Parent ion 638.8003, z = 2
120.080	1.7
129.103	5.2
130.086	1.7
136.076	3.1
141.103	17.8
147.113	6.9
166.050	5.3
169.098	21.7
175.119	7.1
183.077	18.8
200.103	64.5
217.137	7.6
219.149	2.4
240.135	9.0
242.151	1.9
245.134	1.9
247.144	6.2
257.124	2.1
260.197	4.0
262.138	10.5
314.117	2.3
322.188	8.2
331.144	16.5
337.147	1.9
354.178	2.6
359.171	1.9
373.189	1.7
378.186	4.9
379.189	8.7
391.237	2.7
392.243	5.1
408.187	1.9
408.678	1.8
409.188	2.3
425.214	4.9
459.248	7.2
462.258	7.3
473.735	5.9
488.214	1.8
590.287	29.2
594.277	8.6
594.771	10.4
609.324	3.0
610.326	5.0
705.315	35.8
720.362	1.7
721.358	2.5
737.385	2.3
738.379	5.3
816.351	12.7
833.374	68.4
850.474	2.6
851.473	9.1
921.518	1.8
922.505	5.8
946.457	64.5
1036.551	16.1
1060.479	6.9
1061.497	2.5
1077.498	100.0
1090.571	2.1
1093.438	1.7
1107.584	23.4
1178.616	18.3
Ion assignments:
ion	m/z
y1	175.12
y2	322.19
y3	459.25
y4	590.29
y5	705.32
y6	833.37
y7	946.46
y7(2+)	473.74
y8	1077.50
b2	200.10
b3	331.14
y6-NH3	816.35
y6-H2O(2+)	408.19
y6-NH3(2+)	408.68
y8-NH3	1060.48
y9-H2O(2+)	594.28
y9-NH3(2+)	594.77
b2-NH3	183.08
b3-NH3	314.12
int(ML-CO)	217.14
int(LQ)	242.15
int(ML)	245.13
int(QML)	373.19
imm(F)	120.08
Top candidate: AQMLQDMHFR, 99%
PTMs: none; Formula: C54H85N17O15S2; Calculated mass: 1275.5852 Da; Protein: Fragile X mental retardation syndrome-related protein 1 (LOC113496729, A0A7E5VU29); Location: 182-191; Taxon: Trichoplusia ni; Observed mass: 1275.586 Da

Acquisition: The study's record names Spodoptera frugiperda and Trichoplusia ni. Conditions of this sample: strain: High Five; material: cells; extract: tryptic peptides, high pH reversed-phase prefractionated; method: MaxQuant Andromeda peak list, HCD FTMS. The enzyme used for digestion was trypsin. The peak lists were processed by MaxQuant, which moves fragments of known charge to their 1+ m/z.